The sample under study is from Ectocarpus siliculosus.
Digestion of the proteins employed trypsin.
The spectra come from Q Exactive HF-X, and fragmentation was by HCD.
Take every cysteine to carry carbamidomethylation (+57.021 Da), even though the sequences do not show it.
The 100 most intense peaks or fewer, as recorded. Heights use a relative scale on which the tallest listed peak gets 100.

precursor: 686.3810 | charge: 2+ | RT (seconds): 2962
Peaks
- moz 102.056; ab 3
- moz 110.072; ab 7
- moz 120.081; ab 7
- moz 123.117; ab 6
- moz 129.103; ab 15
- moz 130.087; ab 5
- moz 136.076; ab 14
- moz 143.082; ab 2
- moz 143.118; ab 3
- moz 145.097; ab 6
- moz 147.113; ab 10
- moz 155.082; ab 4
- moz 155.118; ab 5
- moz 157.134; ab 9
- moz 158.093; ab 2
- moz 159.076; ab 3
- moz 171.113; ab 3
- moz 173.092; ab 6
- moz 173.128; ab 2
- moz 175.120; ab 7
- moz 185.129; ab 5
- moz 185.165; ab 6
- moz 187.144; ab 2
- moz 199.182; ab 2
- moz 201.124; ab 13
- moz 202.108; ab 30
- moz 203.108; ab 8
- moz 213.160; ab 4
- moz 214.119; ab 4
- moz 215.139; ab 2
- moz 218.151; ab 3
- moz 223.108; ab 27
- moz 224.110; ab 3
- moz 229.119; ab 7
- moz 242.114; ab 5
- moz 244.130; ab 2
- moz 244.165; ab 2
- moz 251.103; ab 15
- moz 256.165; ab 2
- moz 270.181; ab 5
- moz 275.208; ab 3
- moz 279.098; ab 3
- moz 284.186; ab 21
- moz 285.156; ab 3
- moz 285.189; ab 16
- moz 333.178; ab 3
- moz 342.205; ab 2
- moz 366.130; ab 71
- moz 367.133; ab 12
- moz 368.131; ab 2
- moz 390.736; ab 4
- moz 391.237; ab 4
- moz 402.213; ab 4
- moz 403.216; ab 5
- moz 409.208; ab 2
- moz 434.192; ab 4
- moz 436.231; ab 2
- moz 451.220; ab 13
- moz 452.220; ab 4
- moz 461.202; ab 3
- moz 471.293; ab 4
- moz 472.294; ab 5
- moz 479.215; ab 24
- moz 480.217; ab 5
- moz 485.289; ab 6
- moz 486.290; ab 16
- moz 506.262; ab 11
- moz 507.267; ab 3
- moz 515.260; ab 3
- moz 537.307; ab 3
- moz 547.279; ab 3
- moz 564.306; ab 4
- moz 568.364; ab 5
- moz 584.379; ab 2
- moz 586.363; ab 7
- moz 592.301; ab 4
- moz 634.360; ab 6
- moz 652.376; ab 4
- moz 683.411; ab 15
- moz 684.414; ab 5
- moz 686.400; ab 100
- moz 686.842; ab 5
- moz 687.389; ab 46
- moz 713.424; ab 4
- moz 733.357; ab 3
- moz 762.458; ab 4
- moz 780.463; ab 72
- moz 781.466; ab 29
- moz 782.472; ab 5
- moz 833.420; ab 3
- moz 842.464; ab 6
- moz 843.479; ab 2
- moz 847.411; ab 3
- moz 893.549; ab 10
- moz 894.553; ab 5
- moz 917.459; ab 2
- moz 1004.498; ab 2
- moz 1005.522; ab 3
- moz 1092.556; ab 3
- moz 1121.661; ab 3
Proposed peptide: SYDILPPPVDKK, near certain, 99%
Elemental formula: C64H102N14O19
Bond coverage: 8 of 11
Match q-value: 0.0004
Taxon: Ectocarpus siliculosus
Precursor neutral mass: 1370.747 Da
Order not fixed by the main ion series: S1-Y2, P8-D10
Annotation:
129.103  y1-H2O
130.087  y1-NH3
136.076  imm(Y)
147.113  y1
201.124  internal DI-CO
223.108  a2
224.110  a2 isotope
229.119  internal DI
244.130  internal DK
251.103  b2
275.208  y2
279.098  internal YD
342.205  y6 2+
366.130  b3
367.133  b3 isotope
390.736  y7 2+
391.237  internal PPPV
409.208  internal PPVD
451.220  a4
452.220  a4 isotope
461.202  b4-H2O
471.293  y4-H2O
479.215  b4
480.217  b4 isotope
506.262  internal PPPVD
507.267  internal PPPVD isotope
537.307  internal PPVDK
564.306  a5
586.363  y5
592.301  b5
634.360  internal PPPVDK
683.411  y6
684.414  y6 isotope
762.458  y7-H2O
780.463  y7
781.466  y7 isotope
782.472  y7 2nd isotope
893.549  y8
894.553  y8 isotope
1121.661  y10